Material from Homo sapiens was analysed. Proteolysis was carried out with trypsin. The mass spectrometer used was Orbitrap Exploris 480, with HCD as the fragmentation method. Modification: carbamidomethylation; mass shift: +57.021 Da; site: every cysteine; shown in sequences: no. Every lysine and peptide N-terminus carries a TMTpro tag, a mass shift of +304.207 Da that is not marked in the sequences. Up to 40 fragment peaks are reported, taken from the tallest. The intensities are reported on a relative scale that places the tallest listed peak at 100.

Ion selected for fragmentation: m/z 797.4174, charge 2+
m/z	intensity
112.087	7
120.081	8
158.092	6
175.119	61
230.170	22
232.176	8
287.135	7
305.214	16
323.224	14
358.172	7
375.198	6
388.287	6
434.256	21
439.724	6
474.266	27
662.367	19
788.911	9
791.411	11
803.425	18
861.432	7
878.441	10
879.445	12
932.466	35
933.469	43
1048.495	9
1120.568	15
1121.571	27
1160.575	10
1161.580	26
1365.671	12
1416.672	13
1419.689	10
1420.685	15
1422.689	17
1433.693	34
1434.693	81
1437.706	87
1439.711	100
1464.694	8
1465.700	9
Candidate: ELDESLQ[Deamidated]VAER 0.98
Modifications: deamidation on Q7; Error: -1.0 ppm; Matched intensity: 34%; Source protein: Clusterin (CLU, P10909); Taxon: Homo sapiens; Neutral mass: 1592.820 Da
Labelled peaks:
112.087	7	R-NH3 immonium
120.081	8	n/a
158.092	6	y1-NH3
175.119	61	y1
230.170	22	n/a
232.176	8	n/a
287.135	7	y2-NH3
305.214	16	intact tag
323.224	14	n/a
358.172	7	y3-NH3
375.198	6	y3
388.287	6	n/a
434.256	21	b1
439.724	6	n/a
474.266	27	y4
662.367	19	b3
788.911	9	n/a
791.411	11	b4
803.425	18	y7
861.432	7	n/a
878.441	10	b5
879.445	12	b5 M+1
932.466	35	y8
933.469	43	n/a
1048.495	9	n/a
1120.568	15	b7
1121.571	27	n/a
1160.575	10	y10
1161.580	26	n/a
1365.671	12	n/a
1416.672	13	n/a
1419.689	10	n/a
1420.685	15	n/a
1422.689	17	n/a
1433.693	34	n/a
1434.693	81	n/a
1437.706	87	n/a
1439.711	100	n/a
1464.694	8	n/a
1465.700	9	n/a